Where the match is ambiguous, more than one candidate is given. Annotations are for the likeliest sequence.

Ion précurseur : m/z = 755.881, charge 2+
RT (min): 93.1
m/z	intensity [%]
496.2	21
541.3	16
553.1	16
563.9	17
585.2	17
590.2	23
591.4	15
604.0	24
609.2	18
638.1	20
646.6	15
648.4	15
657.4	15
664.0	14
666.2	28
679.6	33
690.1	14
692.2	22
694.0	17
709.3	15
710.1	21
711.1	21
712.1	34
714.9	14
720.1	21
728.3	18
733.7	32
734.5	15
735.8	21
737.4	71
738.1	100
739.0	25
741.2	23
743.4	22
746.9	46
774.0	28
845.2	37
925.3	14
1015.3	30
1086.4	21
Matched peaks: b8 (737.4), precursor-18^2 (746.9), y6 (845.2), y8 or b10 (1015.3), b7 (666.2), b5 or y3 (496.2), y9 (1086.4), b6 (553.1), a8 (709.3)
Peptide candidates:
1) [Delta:H(2)C(2)]-VAVEAGIADYWYK (prob. 0.85)
Modified residues: an acetaldehyde adduct on the N-terminus; Monoisotopic mass: 1509.7504 Da; Cleavages seen: 4 of 12; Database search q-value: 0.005; Measured neutral mass: 1509.747 Da; Stretches of unproven order: V1-E4, A5-G6, D9-K13

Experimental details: Species sampled: Escherichia coli. Sample details: method: C18 nanoLC, Orbitrap Fusion Lumos, positive mode, DDA CID. Enzyme used for proteolysis: trypsin. MS2 fragmentation method: CID. Fragment tolerance: 0.5 m/z.